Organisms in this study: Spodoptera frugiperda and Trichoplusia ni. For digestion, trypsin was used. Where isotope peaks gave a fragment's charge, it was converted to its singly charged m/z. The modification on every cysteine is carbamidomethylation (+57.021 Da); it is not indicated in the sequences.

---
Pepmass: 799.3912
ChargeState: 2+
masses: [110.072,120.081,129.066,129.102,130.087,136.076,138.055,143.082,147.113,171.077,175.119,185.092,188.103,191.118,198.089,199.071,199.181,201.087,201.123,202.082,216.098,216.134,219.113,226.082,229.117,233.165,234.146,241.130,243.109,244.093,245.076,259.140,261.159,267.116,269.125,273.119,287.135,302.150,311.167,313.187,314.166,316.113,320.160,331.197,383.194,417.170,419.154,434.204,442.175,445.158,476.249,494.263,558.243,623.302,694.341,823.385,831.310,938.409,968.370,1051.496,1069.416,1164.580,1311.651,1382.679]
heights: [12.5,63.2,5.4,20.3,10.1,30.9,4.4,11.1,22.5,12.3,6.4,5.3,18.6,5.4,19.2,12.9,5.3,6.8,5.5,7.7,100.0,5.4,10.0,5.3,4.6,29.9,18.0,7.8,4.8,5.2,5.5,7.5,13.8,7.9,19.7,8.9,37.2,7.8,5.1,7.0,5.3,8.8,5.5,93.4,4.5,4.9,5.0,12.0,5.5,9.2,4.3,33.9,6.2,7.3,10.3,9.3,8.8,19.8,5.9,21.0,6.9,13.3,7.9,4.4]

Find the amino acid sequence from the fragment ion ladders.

Precursor (2+) at m/z 799.3912: neutral mass 1596.768 Da.

y ions read from the C-terminal end; the starting point is water plus a proton (19.018):
y1 147.113: +128.095 = K
y2 234.146: +87.033 = S
y3 331.197: +97.051 = P
y4 494.263: +163.066 = Y
y5 623.302: +129.039 = E
y6 694.341: +71.039 = A
y7 823.385: +129.044 = E
y8 938.409: +115.024 = D
y9 1051.496: +113.087 = L/I
y10 1164.580: +113.084 = L/I
y11 1311.651: +147.071 = F
y12 1382.679: +71.028 = A
Remaining mass between the last y ion and MH+: 215.10 = a gap that could be N + T, or Q + S

Starting from a proton (1.007), the b series reads from the N-terminus:
b2 216.098: +215.091 = a gap that could be N + T, or Q + S
b3 287.135: +71.037 = A
b4 434.204: +147.069 = F

Combined: <gap 215.091>AFLLDEAEYPSK. These steps give only the mass of each gap. L is written for L/I.

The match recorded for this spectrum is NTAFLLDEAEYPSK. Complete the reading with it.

NT accounts for the 215.091 gap (calc. 215.091).
Peptide mass: 1596.767 Da (calculated).

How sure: high
Assigned peaks: 120.081 = Imm-F, 129.102 = y1-H2O, 130.087 = y1-NH3, 136.076 = Imm-Y, 147.113 = y1, 185.092 = internal-PS, 188.103 = a2, 191.118 = internal-AF-CO, 198.089 = b2-H2O, 199.071 = b2-NH3, 201.087 = internal-EA, 201.123 = internal-LD-CO, 216.098 = b2, 216.134 = y2-H2O, 219.113 = internal-AF, 229.117 = internal-LD, 233.165 = internal-FL-CO, 234.146 = y2, 245.076 = internal-DE, 259.140 = a3, 261.159 = internal-FL, 269.125 = b3-H2O, 287.135 = b3, 302.150 = internal-TAF-H2O, 313.187 = y3-H2O, 316.113 = internal-DEA, 320.160 = internal-TAF, 331.197 = y3, 434.204 = b4, 445.158 = internal-DEAE, 476.249 = y4-H2O, 494.263 = y4, 623.302 = y5, 694.341 = y6, 823.385 = y7, 938.409 = y8, 1051.496 = y9, 1164.580 = y10, 1311.651 = y11, 1382.679 = y12